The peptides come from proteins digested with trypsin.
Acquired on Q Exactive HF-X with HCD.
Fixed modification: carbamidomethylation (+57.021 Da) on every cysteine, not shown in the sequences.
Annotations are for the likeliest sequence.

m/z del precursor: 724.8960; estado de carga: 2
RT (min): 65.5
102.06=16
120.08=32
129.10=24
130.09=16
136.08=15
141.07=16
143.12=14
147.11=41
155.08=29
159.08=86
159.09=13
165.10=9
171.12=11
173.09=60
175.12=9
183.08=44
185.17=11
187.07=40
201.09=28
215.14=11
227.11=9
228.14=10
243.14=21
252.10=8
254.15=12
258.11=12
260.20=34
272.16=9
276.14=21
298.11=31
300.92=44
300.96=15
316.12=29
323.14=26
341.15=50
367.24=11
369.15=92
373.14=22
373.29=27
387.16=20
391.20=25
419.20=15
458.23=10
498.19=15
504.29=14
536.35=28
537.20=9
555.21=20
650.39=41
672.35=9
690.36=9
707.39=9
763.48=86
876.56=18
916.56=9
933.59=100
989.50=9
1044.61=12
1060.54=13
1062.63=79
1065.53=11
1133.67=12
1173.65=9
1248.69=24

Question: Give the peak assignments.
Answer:
  147.11 y1
  260.20 y2
  373.29 y3
  536.35 y4
  650.39 y5
  763.48 y6
  876.56 y7
  933.59 y8
  1062.63 y9
  1133.67 y10
  1248.69 y11
  201.09 b2
  316.12 b3
  387.16 b4
  129.10 y1-H2O
  130.09 y1-NH3
  916.56 y8-NH3
  1044.61 y9-H2O
  183.08 b2-H2O
  298.11 b3-H2O
  369.15 b4-H2O
  498.19 b5-H2O
  555.21 b6-H2O
  102.06 a1
  173.09 a2
  143.12 int GI-CO
  159.08 int AN(deam)-CO
  171.12 int GI
  187.07 int AN(deam)
  228.14 int LN
  258.11 int AN(deam)A
  373.14 int N(deam)AEG
  391.20 int LNY
  504.29 int ILNY
  136.08 imm(Y)

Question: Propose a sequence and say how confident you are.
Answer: EAN(deam)AEGILNYLLK - 0.99